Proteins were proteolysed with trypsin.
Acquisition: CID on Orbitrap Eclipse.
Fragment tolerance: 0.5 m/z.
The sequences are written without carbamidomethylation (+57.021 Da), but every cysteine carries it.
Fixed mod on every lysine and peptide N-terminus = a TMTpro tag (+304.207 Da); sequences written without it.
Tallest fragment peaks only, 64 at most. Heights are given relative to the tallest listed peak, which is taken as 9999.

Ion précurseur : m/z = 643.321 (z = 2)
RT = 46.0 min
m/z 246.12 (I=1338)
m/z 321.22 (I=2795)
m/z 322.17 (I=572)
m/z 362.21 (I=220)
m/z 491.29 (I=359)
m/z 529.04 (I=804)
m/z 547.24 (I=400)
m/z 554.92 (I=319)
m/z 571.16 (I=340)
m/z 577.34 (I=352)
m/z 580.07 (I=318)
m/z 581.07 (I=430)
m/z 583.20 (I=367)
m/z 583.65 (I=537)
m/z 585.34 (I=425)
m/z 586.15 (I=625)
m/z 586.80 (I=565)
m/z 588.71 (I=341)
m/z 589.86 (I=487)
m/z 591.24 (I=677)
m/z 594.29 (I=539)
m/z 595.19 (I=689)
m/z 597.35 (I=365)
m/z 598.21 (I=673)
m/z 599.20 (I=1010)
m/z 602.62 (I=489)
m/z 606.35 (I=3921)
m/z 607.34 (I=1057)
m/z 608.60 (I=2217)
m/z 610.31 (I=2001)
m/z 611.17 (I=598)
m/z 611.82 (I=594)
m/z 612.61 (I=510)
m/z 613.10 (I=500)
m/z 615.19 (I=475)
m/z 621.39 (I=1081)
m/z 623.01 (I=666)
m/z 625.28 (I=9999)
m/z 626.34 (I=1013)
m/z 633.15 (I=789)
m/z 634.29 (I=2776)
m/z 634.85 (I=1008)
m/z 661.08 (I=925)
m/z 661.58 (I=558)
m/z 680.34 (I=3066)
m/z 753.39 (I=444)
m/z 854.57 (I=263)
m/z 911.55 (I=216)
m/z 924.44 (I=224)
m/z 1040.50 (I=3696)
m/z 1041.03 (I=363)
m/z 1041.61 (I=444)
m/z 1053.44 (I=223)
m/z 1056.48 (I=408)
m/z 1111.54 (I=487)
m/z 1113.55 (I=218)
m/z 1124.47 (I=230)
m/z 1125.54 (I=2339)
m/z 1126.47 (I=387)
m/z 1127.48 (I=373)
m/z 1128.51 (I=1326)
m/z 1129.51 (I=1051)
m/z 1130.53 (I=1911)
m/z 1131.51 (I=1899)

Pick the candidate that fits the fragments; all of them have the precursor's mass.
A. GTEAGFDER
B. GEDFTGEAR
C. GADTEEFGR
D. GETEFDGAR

Which one? B, GEDFTGEAR.

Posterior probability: 99%
Peak assignments: 246.12 y(2); 680.34 y(6); 924.44 y(8); 362.21 b(1); 491.29 b(2); 606.35 b(3); 753.39 b(4); 854.57 b(5); 911.55 b(6); 1040.50 b(7); 1111.54 b(8); 634.29 parent-H2O^2; 607.34 b(3)+i